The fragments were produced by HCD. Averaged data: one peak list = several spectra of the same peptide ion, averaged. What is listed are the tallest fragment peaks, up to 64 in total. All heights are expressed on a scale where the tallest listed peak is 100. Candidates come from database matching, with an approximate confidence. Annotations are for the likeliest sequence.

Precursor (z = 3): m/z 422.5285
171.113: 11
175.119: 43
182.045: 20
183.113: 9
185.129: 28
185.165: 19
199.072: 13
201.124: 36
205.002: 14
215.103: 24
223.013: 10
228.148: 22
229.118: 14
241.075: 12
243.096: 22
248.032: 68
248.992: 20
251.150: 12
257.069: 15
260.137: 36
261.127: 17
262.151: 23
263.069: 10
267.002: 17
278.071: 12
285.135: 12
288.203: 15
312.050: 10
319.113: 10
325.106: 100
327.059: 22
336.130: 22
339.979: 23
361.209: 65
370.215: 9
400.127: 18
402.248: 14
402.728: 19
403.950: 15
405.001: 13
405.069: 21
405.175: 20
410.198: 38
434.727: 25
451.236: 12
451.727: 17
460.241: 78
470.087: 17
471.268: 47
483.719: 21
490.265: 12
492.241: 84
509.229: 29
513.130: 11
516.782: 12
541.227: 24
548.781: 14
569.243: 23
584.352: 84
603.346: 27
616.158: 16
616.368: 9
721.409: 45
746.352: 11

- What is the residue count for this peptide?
  A total of 10 residues.

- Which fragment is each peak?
  175.12 y1 +R; 288.20 y2 +L; 402.25 y3 +N; 569.24 y4 +S[+79.9663]; 410.20 y6(2+) +HI; 483.72 y7(2+) +M[+15.9949]; 541.23 y8(2+) +D; 185.13 b2 +AI; 471.27 y4-98; 584.35 y5-98; 721.41 y6-98; 361.21 y6-98(2+); 434.73 y7-98(2+); 492.24 y8-98(2+); 509.23 y8-64(2+); 548.78 y9-98(2+); 400.13 internal DM[+15.9949]H

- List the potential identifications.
  - AIDM[+15.9949]HIS[+79.9663]NLR (very high)